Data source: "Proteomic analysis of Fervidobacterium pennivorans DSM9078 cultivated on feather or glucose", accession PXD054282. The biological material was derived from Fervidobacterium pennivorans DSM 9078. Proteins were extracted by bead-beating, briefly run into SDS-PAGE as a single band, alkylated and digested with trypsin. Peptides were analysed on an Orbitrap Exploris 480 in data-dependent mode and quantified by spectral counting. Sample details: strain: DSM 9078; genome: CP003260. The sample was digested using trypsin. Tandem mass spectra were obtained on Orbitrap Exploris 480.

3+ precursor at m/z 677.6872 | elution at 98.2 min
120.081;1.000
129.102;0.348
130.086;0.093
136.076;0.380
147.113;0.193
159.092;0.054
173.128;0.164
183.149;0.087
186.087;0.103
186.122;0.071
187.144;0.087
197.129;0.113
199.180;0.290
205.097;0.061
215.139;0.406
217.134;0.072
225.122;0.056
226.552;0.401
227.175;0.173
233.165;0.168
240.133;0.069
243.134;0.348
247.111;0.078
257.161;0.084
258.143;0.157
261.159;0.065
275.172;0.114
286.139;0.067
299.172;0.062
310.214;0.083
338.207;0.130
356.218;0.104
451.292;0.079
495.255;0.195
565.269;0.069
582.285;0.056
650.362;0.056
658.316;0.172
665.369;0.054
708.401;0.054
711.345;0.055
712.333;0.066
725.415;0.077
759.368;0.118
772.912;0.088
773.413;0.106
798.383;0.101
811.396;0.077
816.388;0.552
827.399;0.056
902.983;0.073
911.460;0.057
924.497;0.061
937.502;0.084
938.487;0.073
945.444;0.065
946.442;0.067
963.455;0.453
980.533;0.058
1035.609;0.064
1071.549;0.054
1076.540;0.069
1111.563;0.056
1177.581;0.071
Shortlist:
  ELILANAETLFGTYGYQK (prob. 99%)
Modifications: none; Molecular formula: C94H143N21O29; Monoisotopic mass: 2030.0361 Da; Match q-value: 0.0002; Measured neutral mass: 2030.040 Da; Order not shown by the fragments: E1-L2, L4-A7, G15-Y16
Ion assignments: y1 147.11 | y2 275.17 | y4 495.26 | y5 658.32 | y6 759.37 | y7 816.39 | y8 963.46 | y9 1076.54 | y10 1177.58 | b2 243.13 | b3 356.22 | b7 725.42 | y1-H2O 129.10 | y1-NH3 130.09 | y2-H2O 257.16 | y2-NH3 258.14 | y7-H2O 798.38 | y8-H2O 945.44 | b2-H2O 225.12 | b3-H2O 338.21 | b4-H2O 451.29 | b9-H2O 937.50 | b9-NH3 938.49 | a2 215.14 | internal-AN 186.09 | internal-LI-CO 199.18 | internal-FG 205.10 | internal-LI 227.18 | internal-LF-CO 233.17 | internal-LF 261.16 | internal-LAN 299.17 | imm. F 120.08 | imm. Y 136.08 | y8-H2O iso1 946.44